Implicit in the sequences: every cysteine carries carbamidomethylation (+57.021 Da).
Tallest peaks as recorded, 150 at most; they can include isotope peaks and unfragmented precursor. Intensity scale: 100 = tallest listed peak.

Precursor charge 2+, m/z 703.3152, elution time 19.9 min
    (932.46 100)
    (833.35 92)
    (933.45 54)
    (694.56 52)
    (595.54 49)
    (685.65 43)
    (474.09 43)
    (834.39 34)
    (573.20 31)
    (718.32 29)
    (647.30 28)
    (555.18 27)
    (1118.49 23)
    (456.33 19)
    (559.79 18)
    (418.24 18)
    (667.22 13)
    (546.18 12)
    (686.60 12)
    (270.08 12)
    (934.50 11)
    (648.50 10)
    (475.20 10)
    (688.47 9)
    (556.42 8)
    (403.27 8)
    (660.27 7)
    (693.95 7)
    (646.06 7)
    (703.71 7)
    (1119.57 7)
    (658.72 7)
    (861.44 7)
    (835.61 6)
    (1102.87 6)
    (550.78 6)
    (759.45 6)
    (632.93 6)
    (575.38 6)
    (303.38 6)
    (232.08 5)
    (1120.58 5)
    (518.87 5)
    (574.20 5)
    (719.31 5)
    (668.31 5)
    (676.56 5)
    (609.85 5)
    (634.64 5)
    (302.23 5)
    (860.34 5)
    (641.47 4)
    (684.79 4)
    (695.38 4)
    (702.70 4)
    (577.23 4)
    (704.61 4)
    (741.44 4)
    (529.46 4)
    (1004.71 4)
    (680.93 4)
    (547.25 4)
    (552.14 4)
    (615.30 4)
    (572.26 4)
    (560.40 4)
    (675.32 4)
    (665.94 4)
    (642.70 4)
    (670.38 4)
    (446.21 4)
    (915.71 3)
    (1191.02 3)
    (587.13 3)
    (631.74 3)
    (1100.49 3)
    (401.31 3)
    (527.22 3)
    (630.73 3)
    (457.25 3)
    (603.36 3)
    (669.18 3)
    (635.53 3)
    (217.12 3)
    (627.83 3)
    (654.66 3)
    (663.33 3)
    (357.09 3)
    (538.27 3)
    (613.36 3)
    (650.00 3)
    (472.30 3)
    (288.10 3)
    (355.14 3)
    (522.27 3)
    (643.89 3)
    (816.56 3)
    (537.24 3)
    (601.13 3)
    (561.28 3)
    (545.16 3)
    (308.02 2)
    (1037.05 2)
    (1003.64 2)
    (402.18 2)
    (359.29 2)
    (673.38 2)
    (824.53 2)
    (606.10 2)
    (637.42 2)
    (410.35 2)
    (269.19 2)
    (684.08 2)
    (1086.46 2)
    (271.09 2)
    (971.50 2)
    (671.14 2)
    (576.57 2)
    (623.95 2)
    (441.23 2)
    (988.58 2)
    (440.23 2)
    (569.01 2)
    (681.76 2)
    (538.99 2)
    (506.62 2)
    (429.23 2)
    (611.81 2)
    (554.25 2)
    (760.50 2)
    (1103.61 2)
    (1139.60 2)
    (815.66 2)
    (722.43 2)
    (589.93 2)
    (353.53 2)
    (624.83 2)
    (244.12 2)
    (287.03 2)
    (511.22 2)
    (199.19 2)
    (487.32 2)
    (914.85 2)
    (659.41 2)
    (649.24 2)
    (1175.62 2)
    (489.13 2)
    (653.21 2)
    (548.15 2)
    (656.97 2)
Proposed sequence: DTAN(+0.98)AVDATQDAGR
Conf.: 98%
Modified residues: deamidation on N4 | Elemental formula: C54H88N18O26 | Calculated mass: 1404.6117 Da | Precursor error: +2.9 ppm | Share of listed intensity explained: 58% | Bond coverage: 9 of 13 | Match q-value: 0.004 | Stretches of unproven order: D1-T2, N4-A5, D11-A12, G13-R14
Assigned peaks:
932.46 → y9
833.35 → y8
933.45 → y9 M+1
694.56 → precursor-18^2
595.54 → y12^2
474.09 → b5
834.39 → y8 M+1
573.20 → b6
718.32 → y7
647.30 → y6
555.18 → b6-18
1118.49 → y11
559.79 → y11^2
418.24 → y4
546.18 → y5
270.08 → b3-18
648.50 → y6 M+1
475.20 → b5 M+1
1119.57 → y11 M+1
232.08 → y2
574.20 → b6 M+1
719.31 → y7 M+1
860.34 → b9
547.25 → y5 M+1
446.21 → a5
1100.49 → y11-18
217.12 → b2
288.10 → b3

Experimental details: Digestion of the proteins employed trypsin. Instrument of acquisition: LTQ Orbitrap Elite. Fragment masses are of low resolution, good to about 0.5 m/z.